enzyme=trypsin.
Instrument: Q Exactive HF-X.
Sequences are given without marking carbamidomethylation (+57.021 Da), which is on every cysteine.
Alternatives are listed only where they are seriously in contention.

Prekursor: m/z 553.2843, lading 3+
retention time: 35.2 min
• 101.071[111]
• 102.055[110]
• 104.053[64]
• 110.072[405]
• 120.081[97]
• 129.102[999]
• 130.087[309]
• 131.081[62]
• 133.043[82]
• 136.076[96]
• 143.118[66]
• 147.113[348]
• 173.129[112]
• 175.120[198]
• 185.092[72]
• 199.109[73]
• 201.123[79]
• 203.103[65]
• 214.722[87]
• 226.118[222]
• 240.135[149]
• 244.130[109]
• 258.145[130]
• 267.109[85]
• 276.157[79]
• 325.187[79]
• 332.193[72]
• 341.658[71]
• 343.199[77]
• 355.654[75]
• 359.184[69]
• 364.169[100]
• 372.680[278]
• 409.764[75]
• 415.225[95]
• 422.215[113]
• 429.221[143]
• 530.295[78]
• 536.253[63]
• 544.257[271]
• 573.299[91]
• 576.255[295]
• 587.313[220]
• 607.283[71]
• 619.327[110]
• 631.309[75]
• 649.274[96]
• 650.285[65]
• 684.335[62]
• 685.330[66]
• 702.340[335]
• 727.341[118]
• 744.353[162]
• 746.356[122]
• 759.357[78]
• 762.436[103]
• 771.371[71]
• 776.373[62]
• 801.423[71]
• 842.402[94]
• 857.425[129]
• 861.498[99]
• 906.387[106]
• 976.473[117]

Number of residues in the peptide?
It has 16 residues.

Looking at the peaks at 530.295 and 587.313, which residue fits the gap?
Gap of 57.018 observed, consistent with residue mass 57.021 for glycine (G).

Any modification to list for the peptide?
No reportable modification.

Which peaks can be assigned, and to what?
- 147.113: y1
- 332.193: y3
- 530.295: y5
- 587.313: y6
- 702.340: y7
- 422.215: b4
- 744.353: b7
- 372.680: b7^2+
- 429.221: b8^2+
- 129.102: y1-H2O
- 130.087: y1-NH3
- 258.145: y2-NH3
- 415.225: y4-H2O
- 684.335: y7-H2O
- 364.169: b7-NH3^2+
- 101.071: Q immonium
- 110.072: H immonium

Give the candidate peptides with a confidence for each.
NGLHHANLVDGPTGQK (prob. 99%)

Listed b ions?
b4, b7 and b8.

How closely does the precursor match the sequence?
Calc. m/z 553.2850, error -1.3 ppm.

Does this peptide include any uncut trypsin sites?
None.